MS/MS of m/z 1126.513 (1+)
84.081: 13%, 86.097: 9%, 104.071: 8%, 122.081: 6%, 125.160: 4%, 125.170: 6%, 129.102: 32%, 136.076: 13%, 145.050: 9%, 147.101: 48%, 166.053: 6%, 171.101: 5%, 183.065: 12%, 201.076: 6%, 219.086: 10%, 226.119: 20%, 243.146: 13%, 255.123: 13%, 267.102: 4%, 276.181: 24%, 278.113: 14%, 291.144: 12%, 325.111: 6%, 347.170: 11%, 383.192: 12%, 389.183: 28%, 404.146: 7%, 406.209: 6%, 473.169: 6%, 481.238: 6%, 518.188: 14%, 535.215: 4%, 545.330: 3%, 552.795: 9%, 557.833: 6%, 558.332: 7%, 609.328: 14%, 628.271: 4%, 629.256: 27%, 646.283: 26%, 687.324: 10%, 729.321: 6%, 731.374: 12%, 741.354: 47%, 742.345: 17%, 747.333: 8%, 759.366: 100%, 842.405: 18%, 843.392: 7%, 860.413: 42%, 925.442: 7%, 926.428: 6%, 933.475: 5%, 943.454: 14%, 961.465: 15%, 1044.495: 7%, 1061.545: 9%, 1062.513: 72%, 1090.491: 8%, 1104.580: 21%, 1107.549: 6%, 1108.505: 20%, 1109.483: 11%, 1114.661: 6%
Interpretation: [Gln->pyro-Glu]-QEYNKLTTM[Oxidation]
Reliability: 0.99
PTMs: cyclisation to pyroglutamate on the N-terminus and oxidation on M9 | Calculated mass: 1125.5012 Da | Share of listed intensity explained: 58% | Backbone bonds with an ion: 6 of 8 | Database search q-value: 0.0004 | From protein: Centrosomal protein of 57 kDa (CEP57, Q86XR8) | Location: 194-202 | Organism: Homo sapiens | Order taken from the database: Q1-Y3
What each peak is:
759.366	b6
1062.513	parent-CH4SO
741.354	b6-H2O
860.413	b7
629.256	b5-NH3
646.283	b5
1108.505	parent-H2O
842.405	b7-H2O
742.345	b6-NH3
961.465	b8
943.454	b8-H2O
278.113	int YN
518.188	b4
609.328	y5
243.146	int NK
84.081	Imm-K-NH3
136.076	Imm-Y
731.374	a6
1109.483	parent-NH3
86.097	Imm-L/I
404.146	b3
843.392	b7-NH3
481.238	y4
166.053	y1
406.209	int YNK
267.102	y2
628.271	b5-H2O
545.330	y5-CH4SO

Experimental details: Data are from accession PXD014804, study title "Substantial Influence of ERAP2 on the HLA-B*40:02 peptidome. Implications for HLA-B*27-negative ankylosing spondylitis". The origin of the sample is Homo sapiens. Recorded for this sample: strain: HMy2.C1R transfected with HLA-B*40:02; material: B lymphoblastoid cells; extract: HLA class I-bound peptides (W6/32 immunoaffinity, acid elution). These peptides were analyzed without prior protease digestion. Setup: Q Exactive, HCD.